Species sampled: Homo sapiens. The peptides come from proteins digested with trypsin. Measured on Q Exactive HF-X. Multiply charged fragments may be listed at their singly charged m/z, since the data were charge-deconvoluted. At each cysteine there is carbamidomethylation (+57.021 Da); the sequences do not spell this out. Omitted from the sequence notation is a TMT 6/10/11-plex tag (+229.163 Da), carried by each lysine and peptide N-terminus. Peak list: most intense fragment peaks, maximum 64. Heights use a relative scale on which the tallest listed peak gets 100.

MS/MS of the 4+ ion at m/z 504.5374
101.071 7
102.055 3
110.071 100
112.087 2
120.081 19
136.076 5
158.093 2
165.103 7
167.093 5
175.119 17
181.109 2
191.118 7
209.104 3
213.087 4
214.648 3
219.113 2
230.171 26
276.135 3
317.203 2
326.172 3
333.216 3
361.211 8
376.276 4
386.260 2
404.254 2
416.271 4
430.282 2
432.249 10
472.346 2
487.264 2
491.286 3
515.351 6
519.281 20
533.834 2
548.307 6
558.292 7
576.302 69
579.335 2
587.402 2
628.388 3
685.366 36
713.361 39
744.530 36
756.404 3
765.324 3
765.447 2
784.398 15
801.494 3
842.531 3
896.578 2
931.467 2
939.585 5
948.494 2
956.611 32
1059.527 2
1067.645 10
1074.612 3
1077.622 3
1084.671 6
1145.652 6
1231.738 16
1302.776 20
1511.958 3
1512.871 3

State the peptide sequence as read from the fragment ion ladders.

The precursor's neutral mass is 2014.120 Da, given m/z 504.5374 and charge 4+.

For the y series, read from the C-terminus and start from water plus a proton (19.018):
y1 175.119: +156.101 = R
y? 744.530: +569.411 = an unassigned stretch
y? 956.611: +212.081 = a gap that fits D + P (order open)
y? 1084.671: +128.060 = Q
y? 1231.738: +147.067 = F
y? 1302.776: +71.038 = A
MH+ minus the last y ion: 712.35 = an unassigned stretch

Reading the b ions from the N-terminus, with a proton (1.007) as the start:
b1 361.211: +360.204 = M with the terminal +229.16
b2 432.249: +71.038 = A
b3 519.281: +87.032 = S
b4 576.302: +57.021 = G
b5 713.361: +137.059 = H
b6 784.398: +71.037 = A
b7 931.467: +147.069 = F
b8 1059.527: +128.060 = Q

The steps fix MASGHAFQ<212.081><569.411>R, where a mass stands for residues that they leave open.

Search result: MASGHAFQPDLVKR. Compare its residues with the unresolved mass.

PD weighs 212.080, for the gap of 212.081.
LVK(tmt) weighs 569.410, for the gap of 569.411.
Total: 2014.119 Da calculated, 2014.120 Da from the precursor.

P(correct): 99%
Assigned peaks: 101.071 -> Imm-Q, 110.071 -> Imm-H, 112.087 -> Imm-R-NH3, 120.081 -> Imm-F, 158.093 -> y1-NH3+, 175.119 -> y1+, 181.109 -> internal HA-CO, 191.118 -> internal AF-CO, 209.104 -> internal HA, 213.087 -> internal PD, 219.113 -> internal AF, 230.171 -> whole tag, 276.135 -> internal FQ, 326.172 -> internal PDL, 333.216 -> a1+, 361.211 -> b1+, 404.254 -> a2+, 430.282 -> y5++, 432.249 -> b2+, 491.286 -> a3+, 515.351 -> y2-NH3+, 519.281 -> b3+, 533.834 -> y7-H2O++, 548.307 -> a4+, 558.292 -> b4-H2O+, 576.302 -> b4+, 685.366 -> a5+, 713.361 -> b5+, 744.530 -> y4+, 756.404 -> a6+, 784.398 -> b6+, 842.531 -> y5-NH3+, 931.467 -> b7+, 939.585 -> y6-NH3+, 956.611 -> y6+, 1059.527 -> b8+, 1067.645 -> y7-NH3+, 1084.671 -> y7+, 1231.738 -> y8+, 1302.776 -> y9+